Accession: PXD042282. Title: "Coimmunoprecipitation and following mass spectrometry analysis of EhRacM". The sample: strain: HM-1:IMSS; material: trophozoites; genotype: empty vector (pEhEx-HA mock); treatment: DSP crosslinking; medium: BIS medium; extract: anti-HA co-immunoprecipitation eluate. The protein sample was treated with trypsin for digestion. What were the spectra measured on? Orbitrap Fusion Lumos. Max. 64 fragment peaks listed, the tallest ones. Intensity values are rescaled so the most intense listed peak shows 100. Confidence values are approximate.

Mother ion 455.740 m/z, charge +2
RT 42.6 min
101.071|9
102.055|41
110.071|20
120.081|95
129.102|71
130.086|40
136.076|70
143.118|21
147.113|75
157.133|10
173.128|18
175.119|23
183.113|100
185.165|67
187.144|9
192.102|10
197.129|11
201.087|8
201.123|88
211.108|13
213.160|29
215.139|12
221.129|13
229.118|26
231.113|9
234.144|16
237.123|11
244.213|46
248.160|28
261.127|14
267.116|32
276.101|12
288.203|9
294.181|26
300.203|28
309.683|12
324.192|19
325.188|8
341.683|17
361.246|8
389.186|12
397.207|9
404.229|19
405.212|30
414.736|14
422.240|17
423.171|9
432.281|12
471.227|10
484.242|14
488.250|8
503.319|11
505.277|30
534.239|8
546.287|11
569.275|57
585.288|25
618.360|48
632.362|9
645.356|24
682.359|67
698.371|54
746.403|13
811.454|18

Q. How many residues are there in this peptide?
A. It contains 7 residues.

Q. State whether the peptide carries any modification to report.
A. Yes. Present: oxidation on M4.

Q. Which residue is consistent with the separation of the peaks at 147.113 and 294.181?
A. The spacing of 147.068 matches phenylalanine (F), whose residue mass is 147.068.

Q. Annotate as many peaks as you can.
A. immonium Q (101.07), a1 (102.06), immonium F (120.08), y1-H2O (129.10), y1-NH3 (130.09), y1 (147.11), a2 (201.12), b2-H2O (211.11), b2 (229.12), y2 (294.18), y5-CH4SO^2 (309.68), b3-H2O (324.19), y5^2 (341.68), LM[Oxidation]Q internal (389.19), y3-H2O (404.23), y3-NH3 (405.21), y3 (422.24), M[Oxidation]QF internal (423.17), b4-H2O (471.23), VLM[Oxidation]Q internal (488.25), y4-CH4SO (505.28), y4 (569.28), y5-CH4SO (618.36), y5 (682.36)

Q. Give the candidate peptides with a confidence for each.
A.
1) EVLM[Oxidation]QFK	99%
Likely co-fragmented peptide: VLLTSYSK (2+), giving b2 (213.16), y2 (234.14), y3 (397.21), y4 (484.24), y5 (585.29), y6 (698.37), y7 (811.45)